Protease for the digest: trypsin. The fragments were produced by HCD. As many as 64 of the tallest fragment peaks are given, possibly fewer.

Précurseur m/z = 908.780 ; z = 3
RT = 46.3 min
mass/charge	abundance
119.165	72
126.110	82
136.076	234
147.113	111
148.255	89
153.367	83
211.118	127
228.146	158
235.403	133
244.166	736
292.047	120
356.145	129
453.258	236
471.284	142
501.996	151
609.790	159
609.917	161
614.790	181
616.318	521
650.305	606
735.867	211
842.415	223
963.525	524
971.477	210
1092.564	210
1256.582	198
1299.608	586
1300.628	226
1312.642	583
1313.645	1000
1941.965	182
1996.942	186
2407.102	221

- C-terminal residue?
  Lysine, written K.

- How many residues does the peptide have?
  A total of 23 residues.

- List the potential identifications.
  ARPQYPQ(deam)EQEAIGYEYSEINIPK
Confidence: confident, 98%
Other contenders: none close

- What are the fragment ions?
  - imm. Y, 136.076
- y1, 147.113
- b2-NH3, 211.118
- b2, 228.146
- y2, 244.166
- int PQ(deam)E, 356.145
- b4, 453.258
- y4, 471.284
- b10^2, 614.790
- b5, 616.318
- b11^2, 650.305
- b7, 842.415
- y8, 963.525
- b8, 971.477
- y9, 1092.564
- b11, 1299.608
- y11, 1312.642

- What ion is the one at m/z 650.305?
  It is b11^2 at m/z 650.305: the first 11 residues (ARPQYPQEQEA), charge 2+.

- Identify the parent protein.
  Sialic acid-binding Ig-like lectin 12 (SIGLEC12, Q96PQ1), residues 573 to 595.

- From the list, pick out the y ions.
  y1, y2, y4, y8, y9 and y11.